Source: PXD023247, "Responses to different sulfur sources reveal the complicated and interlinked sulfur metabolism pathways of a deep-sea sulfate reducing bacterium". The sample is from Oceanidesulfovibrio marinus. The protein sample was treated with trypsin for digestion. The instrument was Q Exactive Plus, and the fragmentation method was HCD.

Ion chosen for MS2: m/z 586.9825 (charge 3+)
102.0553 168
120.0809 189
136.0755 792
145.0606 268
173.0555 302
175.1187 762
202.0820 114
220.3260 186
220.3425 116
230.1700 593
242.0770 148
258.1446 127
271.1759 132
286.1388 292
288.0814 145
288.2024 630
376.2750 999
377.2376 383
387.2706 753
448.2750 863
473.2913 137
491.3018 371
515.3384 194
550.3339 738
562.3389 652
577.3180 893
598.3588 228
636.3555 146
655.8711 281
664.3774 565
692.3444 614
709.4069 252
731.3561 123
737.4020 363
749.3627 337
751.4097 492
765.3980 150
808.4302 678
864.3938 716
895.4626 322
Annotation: y(1) 376.28 | y(2) 491.30 | y(3) 562.34 | y(4) 709.41 | y(6)++ 598.36 | y(7)++ 655.87 | y(8)++ 737.40 | b(2) 173.06 | b(3) 286.14 | y(2)-H2O 473.29 | a(2) 145.06 | a(3) 258.14 | int YDK[+229.1629] 636.36 | int YDK[+229.1629]E 765.40 | Imm-E 102.06 | Imm-F 120.08 | Imm-Y 136.08 | intact tag 230.17
Peptide call: DGLYDK[+229.1629]EFADK[+229.1629]
Estimated confidence: 99%
Runners-up: none found
Chemical formula: C74[13C]8H125N15[15N]2O25; Share of listed intensity explained: 39%; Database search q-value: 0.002; Order taken from the database: D1-G2, K6-E7